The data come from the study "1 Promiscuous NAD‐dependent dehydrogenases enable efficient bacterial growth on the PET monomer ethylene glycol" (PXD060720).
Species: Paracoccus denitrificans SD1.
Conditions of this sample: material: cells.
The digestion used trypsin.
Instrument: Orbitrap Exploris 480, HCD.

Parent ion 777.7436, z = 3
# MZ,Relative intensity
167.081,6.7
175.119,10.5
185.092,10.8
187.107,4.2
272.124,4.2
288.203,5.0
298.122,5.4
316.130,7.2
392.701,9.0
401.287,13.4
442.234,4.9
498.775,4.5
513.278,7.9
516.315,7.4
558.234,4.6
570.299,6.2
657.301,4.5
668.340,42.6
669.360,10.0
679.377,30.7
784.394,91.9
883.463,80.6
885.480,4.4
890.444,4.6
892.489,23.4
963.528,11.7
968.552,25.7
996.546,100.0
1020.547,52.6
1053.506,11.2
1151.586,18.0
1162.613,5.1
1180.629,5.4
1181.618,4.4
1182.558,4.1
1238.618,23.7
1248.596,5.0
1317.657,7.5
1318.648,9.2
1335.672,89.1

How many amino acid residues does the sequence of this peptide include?
Its length is 21 residues.

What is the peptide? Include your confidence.
RNLEGVDVLPSMGANVYDILR (confident)

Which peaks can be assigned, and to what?
b_9	996.55
b_7	784.39
y_12	1335.67
b_8	883.46
y_9	1020.55
y_12 2+	668.34
y_5	679.38
a_9	968.55
y_11	1238.62
y_7	892.49
y_10	1151.59
y_3	401.29
y_8	963.53
internal PS	185.09
y_1	175.12
y_12-NH3	1318.65
b_7 2+	392.70
b_4	513.28
y_12-H2O	1317.66
y_4	516.32
internal PSM	316.13
internal PS-H2O	167.08
b_5	570.30
b_11	1180.63
internal PSM-H2O	298.12
b_11-H2O	1162.61
y_2	288.20
b_8 2+	442.23
internal PSMGAN	558.23
b_9 2+	498.78
internal GVD	272.12

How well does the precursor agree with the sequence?
Calculation gives m/z 777.7424, hence an error of +1.6 ppm.

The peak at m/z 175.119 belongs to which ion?
m/z 175.119: y_1, the last residue (R), charge 1+.